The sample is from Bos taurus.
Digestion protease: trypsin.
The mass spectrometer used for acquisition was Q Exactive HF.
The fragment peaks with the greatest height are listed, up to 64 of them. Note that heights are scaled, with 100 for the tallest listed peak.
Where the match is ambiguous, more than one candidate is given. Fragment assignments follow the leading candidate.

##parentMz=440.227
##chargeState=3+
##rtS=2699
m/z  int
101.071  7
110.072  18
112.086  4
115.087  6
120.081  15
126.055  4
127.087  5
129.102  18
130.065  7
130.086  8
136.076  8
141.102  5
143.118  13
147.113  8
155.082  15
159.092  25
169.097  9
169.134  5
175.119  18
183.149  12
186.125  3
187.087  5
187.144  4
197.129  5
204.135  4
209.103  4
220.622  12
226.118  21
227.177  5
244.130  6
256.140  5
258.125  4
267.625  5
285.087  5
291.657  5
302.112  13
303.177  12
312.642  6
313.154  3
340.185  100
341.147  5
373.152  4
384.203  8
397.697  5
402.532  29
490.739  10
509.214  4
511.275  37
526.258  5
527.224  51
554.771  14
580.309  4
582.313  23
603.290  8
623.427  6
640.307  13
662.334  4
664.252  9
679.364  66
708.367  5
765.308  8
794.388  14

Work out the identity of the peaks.
175.119 is y1, 303.177 is y2, 220.622 is y3++, 511.275 is y4, 256.140 is y4++, 582.313 is y5, 291.657 is y5++, 679.364 is y6, 340.185 is y6++, 794.388 is y7, 397.697 is y7++, 490.739 is y8++, 526.258 is y9++, 554.771 is y10++, 603.290 is y11++, 402.532 is y11+++, 640.307 is b6, 662.334 is y6-NH3, 183.149 is a2, 127.087 is int PG-CO, 141.102 is int PA-CO, 155.082 is int PG, 169.097 is int PA, 209.103 is int AH, 226.118 is int PGA, 258.125 is int AW, 302.112 is int WD, 373.152 is int AWD, 527.224 is int PGAWD, 101.071 is immonium Q, 110.072 is immonium H, 112.086 is immonium R-NH3, 159.092 is immonium W

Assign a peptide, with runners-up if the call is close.
1. LPGAWDPAAHQR	99%